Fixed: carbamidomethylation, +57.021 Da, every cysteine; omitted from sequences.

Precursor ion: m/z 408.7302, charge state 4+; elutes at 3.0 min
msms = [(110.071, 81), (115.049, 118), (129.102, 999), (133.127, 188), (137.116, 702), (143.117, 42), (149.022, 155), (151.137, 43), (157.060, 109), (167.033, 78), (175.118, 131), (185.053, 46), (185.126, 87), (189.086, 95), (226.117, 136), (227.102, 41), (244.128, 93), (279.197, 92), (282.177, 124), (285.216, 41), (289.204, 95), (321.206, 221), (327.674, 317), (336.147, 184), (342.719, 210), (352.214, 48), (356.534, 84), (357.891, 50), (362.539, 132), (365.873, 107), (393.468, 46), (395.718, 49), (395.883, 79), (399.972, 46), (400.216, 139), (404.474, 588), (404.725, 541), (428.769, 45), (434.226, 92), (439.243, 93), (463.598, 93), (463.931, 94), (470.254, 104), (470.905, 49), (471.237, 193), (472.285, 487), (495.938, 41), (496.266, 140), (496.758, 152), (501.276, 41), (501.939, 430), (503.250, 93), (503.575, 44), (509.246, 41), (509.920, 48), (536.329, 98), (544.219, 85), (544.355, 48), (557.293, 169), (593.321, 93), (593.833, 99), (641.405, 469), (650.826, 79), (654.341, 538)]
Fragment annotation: 175.118 is y1 +R; 544.355 is y4 +QIK; 641.405 is y5 +P; 321.206 is y5^2; 428.769 is y7^2 +SK; 472.285 is y8^2 +S; 536.329 is y9^2 +K; 357.891 is y9^3; 463.598 is y12^3 +TTD; 501.939 is y13^3 +D; 244.128 is b2 +KD; 226.117 is b2-H2O; 227.102 is b2-NH3; 544.219 is b5-NH3; 404.474 is precursor-NH3^4; 400.216 is int(SSKP); 404.725 is precursor-NH3^4 iso1; 463.931 is y12^3 iso1
Proposed sequence: KDTTDKSSKPQIKR, firm
PTMs: none
Chemical formula: C68H122N22O24
Theoretical neutral mass: 1630.9002 Da
Share of listed intensity explained: 37%
Species: Homo sapiens
Residues the ladder does not order: T3-D5, S8-K9, Q11-K13

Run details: Origin (species): Homo sapiens. The sample: extract: whole proteome; method: triplex SILAC (light/medium/heavy), basic reversed-phase fractionation, Q Exactive; silac mix: light lenalidomide 1 uM, medium lenalidomide 10 uM, heavy DMSO; fraction: 23. Digestion enzyme: trypsin. Method used for fragmentation: HCD.